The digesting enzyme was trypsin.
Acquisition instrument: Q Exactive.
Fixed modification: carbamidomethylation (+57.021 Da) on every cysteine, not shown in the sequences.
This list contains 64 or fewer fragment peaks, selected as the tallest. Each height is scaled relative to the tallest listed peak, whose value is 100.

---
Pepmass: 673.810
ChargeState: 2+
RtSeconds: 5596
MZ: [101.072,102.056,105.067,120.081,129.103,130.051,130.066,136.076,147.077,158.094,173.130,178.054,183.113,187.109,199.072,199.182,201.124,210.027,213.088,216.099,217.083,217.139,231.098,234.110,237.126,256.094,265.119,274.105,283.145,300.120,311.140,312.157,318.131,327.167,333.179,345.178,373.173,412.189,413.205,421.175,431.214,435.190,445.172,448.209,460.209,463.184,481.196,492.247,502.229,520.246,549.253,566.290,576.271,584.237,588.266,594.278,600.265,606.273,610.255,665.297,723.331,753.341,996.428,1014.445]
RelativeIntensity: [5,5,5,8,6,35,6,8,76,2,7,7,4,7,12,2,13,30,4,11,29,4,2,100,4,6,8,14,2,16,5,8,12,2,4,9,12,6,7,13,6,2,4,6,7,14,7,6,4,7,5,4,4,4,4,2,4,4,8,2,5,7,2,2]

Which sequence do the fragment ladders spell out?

The precursor appears at m/z 673.810 with charge 2+; its neutral mass is 1345.605 Da.

The y series is read from the C-terminus and starts from water plus a proton (19.018):
y1 147.077: +128.059 = Q
y2 234.110: +87.033 = S
y3 333.179: +99.069 = V
y4 448.209: +115.030 = D
y5 549.253: +101.044 = T
y6 606.273: +57.020 = G
y7 753.341: +147.068 = F
Step from the final y ion to the whole peptide (MH+): 593.27 = residues not identified by this step

b ions in order from the N-terminus, measured from a proton (1.007):
b2 201.124: +200.117 = a gap, perhaps L/I + S, or T + V
b4 431.214: +230.090 = a gap, perhaps E + T, or M + V
b5 594.278: +163.064 = Y
b? 1014.445: +420.167 = residues not identified by this step
Gap between the last b ion and the whole peptide (MH+, less water): 314.16 = a gap, perhaps K + W, or Q + W

From these steps alone: [200.117 Da][230.090 Da]YFGTDVSQ.

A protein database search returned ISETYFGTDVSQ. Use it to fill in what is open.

- IS: calculated 200.116, observed 200.117
- ET: calculated 230.090, observed 230.090
Calculated mass 1345.604 Da; observed 1345.605 Da.

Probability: 0.99
Fragment ions:
m/z 147.077: y1+
m/z 234.110: y2+
m/z 333.179: y3+
m/z 448.209: y4+
m/z 549.253: y5+
m/z 606.273: y6+
m/z 753.341: y7+
m/z 201.124: b2+
m/z 431.214: b4+
m/z 594.278: b5+
m/z 1014.445: b9+
m/z 130.051: y1-NH3+
m/z 216.099: y2-H2O+
m/z 217.083: y2-NH3+
m/z 588.266: y6-H2O+
m/z 183.113: b2-H2O+
m/z 312.157: b3-H2O+
m/z 413.205: b4-H2O+
m/z 576.271: b5-H2O+
m/z 723.331: b6-H2O+
m/z 996.428: b9-H2O+
m/z 173.130: a2+
m/z 665.297: parent-NH3++
m/z 187.109: int. VS
m/z 213.088: int. ET-H2O
m/z 231.098: int. ET
m/z 237.126: int. TY-CO
m/z 256.094: int. GTD-H2O
m/z 265.119: int. TY
m/z 274.105: int. GTD
m/z 283.145: int. YF-CO
m/z 300.120: int. SET-H2O
m/z 311.140: int. YF
m/z 318.131: int. SET
m/z 373.173: int. GTDV
m/z 412.189: int. TYF
m/z 421.175: int. FGTD
m/z 481.196: int. SETY
m/z 101.072: imm. Q
m/z 102.056: imm. E
m/z 120.081: imm. F
m/z 136.076: imm. Y